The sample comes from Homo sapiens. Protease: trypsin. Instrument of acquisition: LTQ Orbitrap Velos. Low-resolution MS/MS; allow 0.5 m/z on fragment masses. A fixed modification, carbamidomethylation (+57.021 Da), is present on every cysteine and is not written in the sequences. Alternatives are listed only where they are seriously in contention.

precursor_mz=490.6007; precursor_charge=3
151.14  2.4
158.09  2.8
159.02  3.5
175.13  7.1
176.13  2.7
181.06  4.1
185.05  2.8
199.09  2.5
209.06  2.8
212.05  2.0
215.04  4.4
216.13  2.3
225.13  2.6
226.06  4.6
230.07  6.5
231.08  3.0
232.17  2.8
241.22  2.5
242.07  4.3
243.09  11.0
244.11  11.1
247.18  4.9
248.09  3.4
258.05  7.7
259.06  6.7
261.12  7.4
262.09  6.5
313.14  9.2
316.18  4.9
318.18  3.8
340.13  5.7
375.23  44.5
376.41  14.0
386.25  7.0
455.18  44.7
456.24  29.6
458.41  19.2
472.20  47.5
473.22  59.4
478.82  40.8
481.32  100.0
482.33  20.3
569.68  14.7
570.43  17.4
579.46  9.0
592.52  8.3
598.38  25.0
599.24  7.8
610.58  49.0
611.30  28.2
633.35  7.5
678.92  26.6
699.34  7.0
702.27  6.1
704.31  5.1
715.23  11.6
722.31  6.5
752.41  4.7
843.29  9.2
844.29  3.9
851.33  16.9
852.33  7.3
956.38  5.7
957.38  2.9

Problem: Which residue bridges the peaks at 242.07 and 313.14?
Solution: A difference of 71.07 is observed; it matches alanine (A), residue mass 71.04.

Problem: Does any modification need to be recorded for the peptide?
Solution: Yep: a heavy SILAC label on K2, a heavy SILAC label on K3 and a heavy SILAC label on R12.

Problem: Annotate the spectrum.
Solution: 185.05 y1, 242.07 y2, 313.14 y3, 699.34 y6, 956.38 y8, 478.82 y8^2, 610.58 y10^2, 678.92 y11^2, 611.30 b5, 579.46 b9^2, 225.13 y2-NH3, 481.32 y4-H2O, 570.43 y5 or b9-H2O^2, 159.02 imm W, 482.33 y4-H2O iso1, 957.38 y8 iso1

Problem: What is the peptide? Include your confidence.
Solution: LK(+8)K(+8)QPCEAWAGR(+10) - very strong